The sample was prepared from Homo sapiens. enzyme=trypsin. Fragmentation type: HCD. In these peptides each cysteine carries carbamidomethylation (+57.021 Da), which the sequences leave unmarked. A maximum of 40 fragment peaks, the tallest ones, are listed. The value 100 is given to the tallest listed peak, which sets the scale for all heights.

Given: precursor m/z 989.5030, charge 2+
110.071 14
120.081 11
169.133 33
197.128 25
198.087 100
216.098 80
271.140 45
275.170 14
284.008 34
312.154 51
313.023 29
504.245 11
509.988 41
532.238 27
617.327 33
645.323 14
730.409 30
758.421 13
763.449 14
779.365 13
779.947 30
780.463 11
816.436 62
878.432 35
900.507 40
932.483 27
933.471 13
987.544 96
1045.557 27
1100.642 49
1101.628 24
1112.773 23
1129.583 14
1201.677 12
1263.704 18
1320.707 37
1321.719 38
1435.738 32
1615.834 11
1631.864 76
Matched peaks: 169.133 is internal-PV-28, 197.128 is internal-PV, 198.087 is b3-18, 216.098 is b3, 275.170 is y2, 312.154 is internal-PVD, 532.238 is internal-PVDGY, 617.327 is y5, 645.323 is internal-PVDGYI, 730.409 is y6, 816.436 is y15^2, 900.507 is y8, 987.544 is y9, 1100.642 is y10, 1263.704 is y11, 1320.707 is y12, 1321.719 is y12 isotope, 1435.738 is y13, 1631.864 is y15
Proposed sequence: GSAMPVDGYISGLLNDIQK
Posterior probability: 0.99
Theoretical neutral mass: 1976.9877 Da; Precursor error: +1.9 ppm; Intensity explained: 65%; Backbone bonds with an ion: 11 of 18; Measured neutral mass: 1976.991 Da; Residues the ladder does not order: G1-A3, P5-V6, G12-L13, N15-I17, Q18-K19